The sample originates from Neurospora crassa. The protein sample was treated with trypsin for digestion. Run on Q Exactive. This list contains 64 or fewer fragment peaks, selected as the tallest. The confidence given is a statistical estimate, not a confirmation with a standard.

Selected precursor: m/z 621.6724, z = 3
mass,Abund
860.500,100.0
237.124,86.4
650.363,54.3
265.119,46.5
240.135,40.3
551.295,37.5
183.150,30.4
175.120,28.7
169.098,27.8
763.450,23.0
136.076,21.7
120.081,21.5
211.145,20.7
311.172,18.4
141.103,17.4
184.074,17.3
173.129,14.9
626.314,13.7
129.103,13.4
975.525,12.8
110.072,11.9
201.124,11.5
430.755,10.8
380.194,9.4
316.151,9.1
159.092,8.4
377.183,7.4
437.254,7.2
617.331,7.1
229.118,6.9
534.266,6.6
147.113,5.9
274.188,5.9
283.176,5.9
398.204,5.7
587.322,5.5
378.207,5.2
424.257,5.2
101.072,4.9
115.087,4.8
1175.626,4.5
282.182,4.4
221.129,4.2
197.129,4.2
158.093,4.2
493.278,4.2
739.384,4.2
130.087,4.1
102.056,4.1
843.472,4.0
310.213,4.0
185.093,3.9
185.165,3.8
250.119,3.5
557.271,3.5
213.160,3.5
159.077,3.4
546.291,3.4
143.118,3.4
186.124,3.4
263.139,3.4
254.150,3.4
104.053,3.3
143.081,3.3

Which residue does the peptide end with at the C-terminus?
R, that is, arginine.

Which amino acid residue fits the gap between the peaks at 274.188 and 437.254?
gap=163.066; residue=tyrosine (Y); residue mass=163.063

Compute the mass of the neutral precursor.
Result 1861.995 Da; calc: (m/z − 1.00728) × 3.

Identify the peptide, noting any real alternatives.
{"TYLPAAASLDPLVNYVR": 0.99}

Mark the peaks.
internal AA-CO 115.087 | immonium Y 136.076 | internal PA-CO 141.103 | internal AA 143.081 | y1-NH3 158.093 | internal AS 159.077 | internal PA 169.098 | internal SL-CO 173.129 | y1 175.120 | internal LP-CO 183.150 | internal LV-CO 185.165 | internal SL 201.124 | internal LP 211.145 | internal LV 213.160 | internal LD 229.118 | a2 237.124 | internal PAA 240.135 | internal YV 263.139 | b2 265.119 | y2 274.188 | internal LPA 282.182 | internal PLV 310.213 | internal PAAA 311.172 | internal SLD 316.151 | internal VNY 377.183 | b3 378.207 | internal PAAAS 398.204 | internal PLVN 424.257 | y7(2+) 430.755 | y3 437.254 | y4-NH3 534.266 | b5 546.291 | y4 551.295 | internal PLVNY 587.322 | b6 617.331 | y5 650.363 | y6 763.450 | y7-NH3 843.472 | y7 860.500 | y8 975.525

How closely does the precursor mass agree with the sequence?
The expected m/z is 621.6719, making the error +0.8 ppm.

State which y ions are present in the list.
y1, y2, y3, y4, y5, y6, y7 and y8.

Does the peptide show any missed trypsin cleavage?
None.